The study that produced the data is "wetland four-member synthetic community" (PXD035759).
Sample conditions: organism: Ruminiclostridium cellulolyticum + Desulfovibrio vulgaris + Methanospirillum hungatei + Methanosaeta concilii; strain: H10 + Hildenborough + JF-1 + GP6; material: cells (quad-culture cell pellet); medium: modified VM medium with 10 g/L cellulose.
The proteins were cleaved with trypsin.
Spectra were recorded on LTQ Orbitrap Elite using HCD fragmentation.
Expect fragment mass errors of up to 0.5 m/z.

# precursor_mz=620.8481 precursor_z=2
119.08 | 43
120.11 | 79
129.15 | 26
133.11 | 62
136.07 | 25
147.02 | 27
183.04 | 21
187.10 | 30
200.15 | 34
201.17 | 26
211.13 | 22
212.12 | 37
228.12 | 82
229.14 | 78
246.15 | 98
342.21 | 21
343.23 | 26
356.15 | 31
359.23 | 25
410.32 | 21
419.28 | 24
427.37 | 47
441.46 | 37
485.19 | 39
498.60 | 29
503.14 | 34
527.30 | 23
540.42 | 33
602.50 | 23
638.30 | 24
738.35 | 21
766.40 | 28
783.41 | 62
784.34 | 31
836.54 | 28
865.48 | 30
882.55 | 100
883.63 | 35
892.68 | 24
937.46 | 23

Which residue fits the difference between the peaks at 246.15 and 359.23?
The step is 113.08; leucine or isoleucine (L/I) has residue mass 113.08 and matches it.

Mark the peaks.
882.55 [b8], 246.15 [y2], 228.12 [b2], 783.41 [b7], 427.37 [b4], 883.63 [b8+i], 200.15 [a2], 540.42 [b5], 784.34 [b7+i], 356.15 [b3], 865.48 [b8-NH3], 766.40 [b7-NH3], 359.23 [y3], 211.13 [b2-NH3], 410.32 [b4-NH3], 342.21 [y3-NH3]

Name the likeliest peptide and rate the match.
* VQQAIENVINL [confident]

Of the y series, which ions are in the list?
y2 and y3.